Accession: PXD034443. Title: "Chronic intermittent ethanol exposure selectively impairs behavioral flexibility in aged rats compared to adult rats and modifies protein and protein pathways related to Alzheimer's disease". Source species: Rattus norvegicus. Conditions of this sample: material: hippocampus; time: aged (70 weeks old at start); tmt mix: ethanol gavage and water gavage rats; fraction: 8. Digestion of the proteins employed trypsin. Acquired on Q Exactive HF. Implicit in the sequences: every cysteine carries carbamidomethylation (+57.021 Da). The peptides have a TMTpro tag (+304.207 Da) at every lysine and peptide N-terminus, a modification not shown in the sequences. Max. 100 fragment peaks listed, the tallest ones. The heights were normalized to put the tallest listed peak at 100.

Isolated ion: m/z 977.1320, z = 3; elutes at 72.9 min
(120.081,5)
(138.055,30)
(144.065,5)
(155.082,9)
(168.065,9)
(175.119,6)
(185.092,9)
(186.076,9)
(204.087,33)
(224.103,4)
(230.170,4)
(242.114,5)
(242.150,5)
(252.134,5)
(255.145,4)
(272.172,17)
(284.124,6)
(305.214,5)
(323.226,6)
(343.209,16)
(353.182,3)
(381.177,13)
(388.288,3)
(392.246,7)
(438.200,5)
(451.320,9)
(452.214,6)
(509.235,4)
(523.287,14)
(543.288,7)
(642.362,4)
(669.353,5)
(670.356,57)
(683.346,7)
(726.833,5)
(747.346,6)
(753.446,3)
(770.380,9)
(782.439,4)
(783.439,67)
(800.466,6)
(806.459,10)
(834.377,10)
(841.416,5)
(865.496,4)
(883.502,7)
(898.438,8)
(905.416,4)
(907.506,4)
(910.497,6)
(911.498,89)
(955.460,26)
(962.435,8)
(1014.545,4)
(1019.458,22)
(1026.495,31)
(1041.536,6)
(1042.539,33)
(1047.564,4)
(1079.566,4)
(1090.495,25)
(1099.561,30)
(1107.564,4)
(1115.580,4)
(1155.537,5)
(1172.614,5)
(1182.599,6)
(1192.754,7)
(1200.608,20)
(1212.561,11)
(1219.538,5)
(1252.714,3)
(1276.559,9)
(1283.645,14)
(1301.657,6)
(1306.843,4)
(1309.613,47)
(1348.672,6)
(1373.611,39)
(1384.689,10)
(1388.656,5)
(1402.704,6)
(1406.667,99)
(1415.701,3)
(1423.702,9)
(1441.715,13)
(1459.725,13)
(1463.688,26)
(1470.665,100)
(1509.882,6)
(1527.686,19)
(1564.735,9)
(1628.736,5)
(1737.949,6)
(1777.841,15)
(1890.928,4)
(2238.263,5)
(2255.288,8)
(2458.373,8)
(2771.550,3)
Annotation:
175.119 → y1 +R
272.172 → y2 +P
343.209 → y3 +A
543.288 → y5 +AE
747.346 → y7 +GM(ox)
834.377 → y8 +S
905.416 → y9 +A
962.435 → y10 +G
1019.458 → y11 +G
1090.495 → y12 +A
1219.538 → y13 +E
1276.559 → y14 +G
1373.611 → y15 +P
1470.665 → y16 +P
1527.686 → y17 +G
1628.736 → y18 +T
392.246 → b1 +S
523.287 → b2 +M
670.356 → b3 +F
783.439 → b4 +L
911.498 → b5 +Q
1042.539 → b6 +M
1099.561 → b7 +G
1200.608 → b8 +T
1301.657 → b9 +T
1402.704 → b10 +T
1459.725 → b11 +G
255.145 → y2-NH3
683.346 → y7-CH4SO
770.380 → y8-CH4SO
841.416 → y9-CH4SO
898.438 → y10-CH4SO
955.460 → y11-CH4SO
1026.495 → y12-CH4SO
1155.537 → y13-CH4SO
1212.561 → y14-CH4SO
1309.613 → y15-CH4SO
1406.667 → y16-CH4SO
726.833 → y16-H2O(2+)
1463.688 → y17-CH4SO
1564.735 → y18-CH4SO
1182.599 → b8-H2O
1283.645 → b9-H2O
1384.689 → b10-H2O
1441.715 → b11-H2O
642.362 → a3
883.502 → a5
1014.545 → a6
1172.614 → a8
155.082 → internal GP
242.150 → internal LQ
252.134 → internal GPP
284.124 → internal PGE
353.182 → internal TGPP
381.177 → internal PPGE
452.214 → internal PPGEA
509.235 → internal PPGEAG
120.081 → F immonium
305.214 → cleaved tag
Leading candidate: SMFLQMGTTTGPPGEAGGASGM(ox)AEAPR
Confidence in the match: 99%
Precursor mass error: +0.0 ppm
Explained intensity: 79%
Backbone bonds with an ion: 24 of 26
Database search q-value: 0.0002
Precursor neutral mass: 2928.374 Da
Order not fixed by the main ion series: G21-M22, A23-E24